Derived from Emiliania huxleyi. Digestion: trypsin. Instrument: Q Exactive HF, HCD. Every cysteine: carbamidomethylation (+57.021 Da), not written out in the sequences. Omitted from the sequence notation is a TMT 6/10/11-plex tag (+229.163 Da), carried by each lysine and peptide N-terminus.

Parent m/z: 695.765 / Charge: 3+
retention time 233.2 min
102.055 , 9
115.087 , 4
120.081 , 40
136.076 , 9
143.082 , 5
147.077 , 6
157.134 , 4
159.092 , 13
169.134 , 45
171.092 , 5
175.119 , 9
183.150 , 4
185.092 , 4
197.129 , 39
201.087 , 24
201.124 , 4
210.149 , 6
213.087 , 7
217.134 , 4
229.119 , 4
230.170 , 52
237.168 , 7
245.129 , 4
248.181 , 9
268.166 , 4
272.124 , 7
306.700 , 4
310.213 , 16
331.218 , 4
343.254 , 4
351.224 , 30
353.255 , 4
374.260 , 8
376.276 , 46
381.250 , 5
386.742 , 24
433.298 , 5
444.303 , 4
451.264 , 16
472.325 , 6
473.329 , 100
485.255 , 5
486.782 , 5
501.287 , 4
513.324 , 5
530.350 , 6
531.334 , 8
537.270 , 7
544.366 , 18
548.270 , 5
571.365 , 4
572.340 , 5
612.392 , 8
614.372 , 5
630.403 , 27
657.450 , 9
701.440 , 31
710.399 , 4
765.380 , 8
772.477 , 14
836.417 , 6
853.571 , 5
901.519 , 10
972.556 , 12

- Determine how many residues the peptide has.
  Peptide length = 16 residues.

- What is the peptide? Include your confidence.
  TLSVAAEALFPVLAPK
Confidence in the match: 0.99

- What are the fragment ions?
  102.055: Imm-E; 115.087: internal AA-CO; 120.081: Imm-F; 143.082: internal AA; 169.134: internal PV-CO; 197.129: internal PV; 201.087: internal AE; 201.124: internal LS; 217.134: internal FP-CO; 230.170: cleaved tag; 237.168: y2++; 245.129: internal FP; 272.124: internal AAE; 310.213: internal PVL; 331.218: b1; 376.276: y1; 381.250: internal PVLA; 444.303: b2; 473.329: y2; 513.324: b3-H2O; 531.334: b3; 544.366: y3; 612.392: b4-H2O; 630.403: b4; 657.450: y4; 701.440: b5; 772.477: b6; 853.571: y6; 901.519: b7; 972.556: b8

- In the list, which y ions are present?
  y1, y2, y3, y4 and y6.

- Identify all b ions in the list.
  b1, b2, b3, b4, b5, b6, b7 and b8.